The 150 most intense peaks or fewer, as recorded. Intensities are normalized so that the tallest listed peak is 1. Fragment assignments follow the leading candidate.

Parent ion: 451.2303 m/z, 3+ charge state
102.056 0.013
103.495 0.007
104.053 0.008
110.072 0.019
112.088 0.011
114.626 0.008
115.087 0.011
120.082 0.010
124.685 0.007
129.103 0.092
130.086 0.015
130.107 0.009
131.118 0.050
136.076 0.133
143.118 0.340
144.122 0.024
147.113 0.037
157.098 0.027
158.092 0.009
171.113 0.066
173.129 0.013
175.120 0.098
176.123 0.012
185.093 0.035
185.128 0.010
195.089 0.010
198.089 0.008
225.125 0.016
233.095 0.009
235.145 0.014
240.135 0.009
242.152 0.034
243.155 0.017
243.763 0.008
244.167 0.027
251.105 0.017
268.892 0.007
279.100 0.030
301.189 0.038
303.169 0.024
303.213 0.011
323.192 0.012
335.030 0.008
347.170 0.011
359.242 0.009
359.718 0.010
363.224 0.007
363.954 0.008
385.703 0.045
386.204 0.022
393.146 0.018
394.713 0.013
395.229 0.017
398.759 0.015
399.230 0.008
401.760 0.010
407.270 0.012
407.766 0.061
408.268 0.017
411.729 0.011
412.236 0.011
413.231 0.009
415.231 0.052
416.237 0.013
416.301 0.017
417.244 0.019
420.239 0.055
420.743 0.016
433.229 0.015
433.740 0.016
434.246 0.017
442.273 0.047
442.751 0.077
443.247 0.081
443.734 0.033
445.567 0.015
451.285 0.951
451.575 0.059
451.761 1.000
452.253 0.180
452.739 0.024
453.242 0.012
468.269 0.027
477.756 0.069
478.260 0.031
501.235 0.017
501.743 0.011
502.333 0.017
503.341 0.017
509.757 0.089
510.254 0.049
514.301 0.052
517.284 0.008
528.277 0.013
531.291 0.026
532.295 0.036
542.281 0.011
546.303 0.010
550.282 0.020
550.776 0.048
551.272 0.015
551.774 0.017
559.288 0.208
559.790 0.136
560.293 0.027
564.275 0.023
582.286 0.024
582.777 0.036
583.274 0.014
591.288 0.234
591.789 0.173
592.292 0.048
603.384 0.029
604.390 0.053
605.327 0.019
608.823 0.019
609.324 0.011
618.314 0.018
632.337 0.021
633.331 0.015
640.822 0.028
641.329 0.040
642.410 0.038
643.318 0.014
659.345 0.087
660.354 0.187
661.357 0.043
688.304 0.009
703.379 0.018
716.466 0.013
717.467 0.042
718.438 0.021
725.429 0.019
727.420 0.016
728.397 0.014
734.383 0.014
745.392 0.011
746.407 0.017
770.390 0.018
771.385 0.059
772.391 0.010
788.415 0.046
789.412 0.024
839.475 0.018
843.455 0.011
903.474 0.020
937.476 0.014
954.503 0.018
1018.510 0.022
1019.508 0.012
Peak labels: 147.113 y1, 244.167 y2, 301.189 y3, 415.231 y4, 514.301 y5, 903.474 y8, 1018.510 y9, 509.757 y9^2, 591.288 y10^2, 640.822 y11^2, 171.113 b2, 129.103 y1-H2O, 130.086 y1-NH3, 725.429 y7-CH4SO, 839.475 y8-CH4SO, 954.503 y9-CH4SO, 477.756 y9-CH4SO^2, 559.288 y10-CH4SO^2, 582.286 y10-H2O^2, 582.777 y10-NH3^2, 608.823 y11-CH4SO^2, 143.118 a2, 393.146 internal-YDN, 104.053 M immonium, 136.076 Y immonium, 130.107 y1-H2O M+1, 144.122 a2 M+1, 416.237 y4 M+1, 478.260 y9-CH4SO^2 M+1, 510.254 y9^2 M+1, 559.790 y10-CH4SO^2 M+1, 560.293 y10-CH4SO^2 M+2, 583.274 y10-NH3^2 M+1, 591.789 y10^2 M+1, 592.292 y10^2 M+2, 609.324 y11-CH4SO^2 M+1, 641.329 y11^2 M+1, 1019.508 y9 M+1
Match: AVYDNM[Oxidation]KVNGPK - confident
Modifications: oxidation on M6; Calculated monoisotopic mass: 1350.6602 Da; Precursor error: +6.6 ppm; Explained intensity: 33%; Backbone bonds with an ion: 9 of 11; Taxon: Nitratidesulfovibrio vulgaris; Precursor neutral mass: 1350.669 Da

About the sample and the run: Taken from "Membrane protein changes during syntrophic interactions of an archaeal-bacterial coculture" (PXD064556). Species in the dataset: Nitratidesulfovibrio vulgaris str. Hildenborough and Methanococcus maripaludis S2. Sample details: material: whole cells; medium: CCMA medium, anaerobic, 37 °C; time: stationary phase. The digest was prepared with trypsin. Data were collected with HCD fragmentation on Orbitrap Exploris 480.